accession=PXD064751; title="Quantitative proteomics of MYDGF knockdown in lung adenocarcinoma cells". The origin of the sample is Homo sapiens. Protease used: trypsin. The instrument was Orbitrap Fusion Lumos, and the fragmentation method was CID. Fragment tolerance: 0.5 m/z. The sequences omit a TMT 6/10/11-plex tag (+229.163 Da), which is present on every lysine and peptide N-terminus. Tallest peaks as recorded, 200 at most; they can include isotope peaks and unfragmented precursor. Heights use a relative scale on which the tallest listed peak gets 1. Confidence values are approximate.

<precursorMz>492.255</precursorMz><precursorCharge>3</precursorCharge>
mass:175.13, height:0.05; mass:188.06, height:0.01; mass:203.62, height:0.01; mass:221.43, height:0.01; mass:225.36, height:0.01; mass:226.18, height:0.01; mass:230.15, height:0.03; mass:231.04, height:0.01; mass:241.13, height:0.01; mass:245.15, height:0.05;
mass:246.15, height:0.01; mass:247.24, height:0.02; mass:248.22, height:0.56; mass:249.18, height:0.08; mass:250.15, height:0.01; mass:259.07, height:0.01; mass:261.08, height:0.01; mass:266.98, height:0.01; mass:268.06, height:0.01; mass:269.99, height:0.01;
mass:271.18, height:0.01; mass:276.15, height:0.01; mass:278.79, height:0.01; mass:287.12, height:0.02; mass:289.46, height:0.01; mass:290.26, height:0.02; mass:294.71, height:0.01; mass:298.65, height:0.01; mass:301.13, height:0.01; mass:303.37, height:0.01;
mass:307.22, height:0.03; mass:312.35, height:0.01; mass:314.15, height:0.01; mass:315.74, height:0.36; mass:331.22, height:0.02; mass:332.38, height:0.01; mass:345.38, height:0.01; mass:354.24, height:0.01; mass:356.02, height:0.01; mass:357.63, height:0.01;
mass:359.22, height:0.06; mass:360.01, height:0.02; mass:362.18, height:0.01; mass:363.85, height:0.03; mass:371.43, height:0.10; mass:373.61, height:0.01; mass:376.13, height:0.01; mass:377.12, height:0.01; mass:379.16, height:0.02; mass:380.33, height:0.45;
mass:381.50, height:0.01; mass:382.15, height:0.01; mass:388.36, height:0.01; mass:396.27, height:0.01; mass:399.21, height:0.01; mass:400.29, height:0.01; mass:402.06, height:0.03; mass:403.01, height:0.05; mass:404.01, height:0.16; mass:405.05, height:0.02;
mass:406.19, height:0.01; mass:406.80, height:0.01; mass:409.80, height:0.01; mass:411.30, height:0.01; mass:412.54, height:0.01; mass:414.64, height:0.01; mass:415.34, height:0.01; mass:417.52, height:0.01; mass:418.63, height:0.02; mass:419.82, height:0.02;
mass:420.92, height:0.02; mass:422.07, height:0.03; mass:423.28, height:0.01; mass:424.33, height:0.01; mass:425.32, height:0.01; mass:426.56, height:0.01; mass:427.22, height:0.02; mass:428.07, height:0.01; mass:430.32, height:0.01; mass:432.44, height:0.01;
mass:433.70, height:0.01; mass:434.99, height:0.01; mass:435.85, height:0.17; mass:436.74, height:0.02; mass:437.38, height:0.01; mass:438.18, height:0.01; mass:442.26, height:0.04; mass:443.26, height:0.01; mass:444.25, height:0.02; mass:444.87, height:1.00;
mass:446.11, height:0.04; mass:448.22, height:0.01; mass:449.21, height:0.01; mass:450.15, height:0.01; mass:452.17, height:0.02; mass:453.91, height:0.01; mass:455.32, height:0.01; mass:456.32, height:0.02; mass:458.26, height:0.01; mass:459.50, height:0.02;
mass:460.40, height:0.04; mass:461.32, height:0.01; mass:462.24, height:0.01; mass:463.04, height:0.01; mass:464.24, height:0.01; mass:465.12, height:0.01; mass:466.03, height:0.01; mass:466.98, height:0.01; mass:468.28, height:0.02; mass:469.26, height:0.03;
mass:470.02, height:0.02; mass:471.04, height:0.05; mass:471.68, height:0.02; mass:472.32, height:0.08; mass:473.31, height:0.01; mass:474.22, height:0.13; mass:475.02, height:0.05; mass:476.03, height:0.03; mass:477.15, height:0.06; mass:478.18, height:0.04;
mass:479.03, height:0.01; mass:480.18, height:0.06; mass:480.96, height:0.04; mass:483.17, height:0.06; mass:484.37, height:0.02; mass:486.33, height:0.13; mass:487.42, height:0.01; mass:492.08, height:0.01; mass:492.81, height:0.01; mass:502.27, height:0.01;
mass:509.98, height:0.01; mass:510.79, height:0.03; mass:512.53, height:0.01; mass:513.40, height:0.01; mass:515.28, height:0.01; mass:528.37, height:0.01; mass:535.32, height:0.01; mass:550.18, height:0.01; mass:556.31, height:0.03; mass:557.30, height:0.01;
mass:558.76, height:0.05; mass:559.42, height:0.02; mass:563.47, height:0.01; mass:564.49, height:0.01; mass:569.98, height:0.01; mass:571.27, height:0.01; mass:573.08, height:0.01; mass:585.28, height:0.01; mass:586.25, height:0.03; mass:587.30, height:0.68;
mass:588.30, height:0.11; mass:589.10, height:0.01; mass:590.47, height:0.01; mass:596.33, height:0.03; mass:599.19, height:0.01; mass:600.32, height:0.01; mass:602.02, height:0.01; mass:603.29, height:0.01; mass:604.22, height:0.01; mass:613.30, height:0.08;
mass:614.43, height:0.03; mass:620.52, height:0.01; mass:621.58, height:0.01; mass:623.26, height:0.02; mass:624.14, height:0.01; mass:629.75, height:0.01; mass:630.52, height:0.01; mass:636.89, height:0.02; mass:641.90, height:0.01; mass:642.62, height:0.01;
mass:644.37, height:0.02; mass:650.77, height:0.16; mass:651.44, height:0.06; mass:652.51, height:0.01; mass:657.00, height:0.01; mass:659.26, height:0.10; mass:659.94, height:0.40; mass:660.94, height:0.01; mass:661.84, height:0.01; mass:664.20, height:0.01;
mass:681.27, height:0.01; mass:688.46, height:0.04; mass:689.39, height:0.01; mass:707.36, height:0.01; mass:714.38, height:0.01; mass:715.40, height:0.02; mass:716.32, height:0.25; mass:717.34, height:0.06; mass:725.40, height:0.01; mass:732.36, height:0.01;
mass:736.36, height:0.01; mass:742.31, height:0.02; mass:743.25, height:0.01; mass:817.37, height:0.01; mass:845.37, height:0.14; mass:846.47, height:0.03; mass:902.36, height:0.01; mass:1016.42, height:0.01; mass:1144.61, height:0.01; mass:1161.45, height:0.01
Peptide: ELDEEGNQRR
Certainty: very strong
Chemical formula: C56[13C]4H100N19[15N]O23
Monoisotopic mass: 1473.7375 Da
Bonds covered: 7 of 9
Protein: Rho-associated protein kinase 1 (ROCK1, Q13464)
Residues: 466-475
Taxon: Homo sapiens
Fragment assignments:
175.13,y1
230.15,y3++
315.74,y5++
380.33,y6++
444.87,y7++
558.76,y9++
359.22,b1
472.32,b2
587.30,b3
716.32,b4
845.37,b5
650.77,b9++
442.26,y3-NH3
556.31,y4-NH3
613.30,y5-NH3
371.43,y6-H2O++
435.85,y7-H2O++
486.33,precursor-H2O+++
443.26,y3-NH3 isotope
473.31,b2 isotope
557.30,y4-NH3 isotope
588.30,b3 isotope
614.43,y5-NH3 isotope
717.34,b4 isotope
846.47,b5 isotope